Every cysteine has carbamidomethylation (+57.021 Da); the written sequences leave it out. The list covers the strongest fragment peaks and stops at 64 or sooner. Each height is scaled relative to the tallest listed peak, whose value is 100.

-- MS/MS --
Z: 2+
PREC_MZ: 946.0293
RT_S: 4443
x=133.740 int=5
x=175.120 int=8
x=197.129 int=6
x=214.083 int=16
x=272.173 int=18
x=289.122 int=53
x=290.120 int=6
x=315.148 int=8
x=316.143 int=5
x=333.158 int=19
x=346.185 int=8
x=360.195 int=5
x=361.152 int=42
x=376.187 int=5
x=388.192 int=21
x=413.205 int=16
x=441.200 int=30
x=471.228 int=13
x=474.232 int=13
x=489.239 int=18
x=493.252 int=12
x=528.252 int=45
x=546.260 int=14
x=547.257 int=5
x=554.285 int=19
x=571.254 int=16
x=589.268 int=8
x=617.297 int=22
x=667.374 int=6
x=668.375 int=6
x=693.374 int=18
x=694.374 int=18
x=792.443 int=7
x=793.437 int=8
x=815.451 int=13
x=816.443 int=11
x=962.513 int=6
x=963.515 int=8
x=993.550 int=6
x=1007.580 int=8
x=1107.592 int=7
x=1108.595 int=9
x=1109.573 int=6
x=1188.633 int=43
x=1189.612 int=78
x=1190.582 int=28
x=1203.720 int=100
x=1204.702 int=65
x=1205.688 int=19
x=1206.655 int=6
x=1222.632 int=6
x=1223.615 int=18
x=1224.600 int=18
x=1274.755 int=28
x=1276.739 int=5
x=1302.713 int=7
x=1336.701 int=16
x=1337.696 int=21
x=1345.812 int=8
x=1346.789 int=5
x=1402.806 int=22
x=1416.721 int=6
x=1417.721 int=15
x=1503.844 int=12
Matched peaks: 175.120 y1 | 1007.580 y9 | 1203.720 y11 | 1274.755 y12 | 1402.806 y14 | 1503.844 y15 | 289.122 b2 | 388.192 b3 | 489.239 b4 | 546.260 b5 | 617.297 b6 | 793.437 y16-NH3(2+) | 471.228 b4-H2O | 528.252 b5-H2O | 1337.696 b14-H2O | 360.195 a3
Match: (+27.99)-LM(+15.99)VTGAAPVSATVLTFLR (prob. 40%)

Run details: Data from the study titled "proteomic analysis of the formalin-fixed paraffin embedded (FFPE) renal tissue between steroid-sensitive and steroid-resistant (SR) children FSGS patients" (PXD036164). Sample species: Homo sapiens. The protein sample was treated with trypsin for digestion. Fragmentation was carried out by HCD, with Q Exactive HF as the instrument.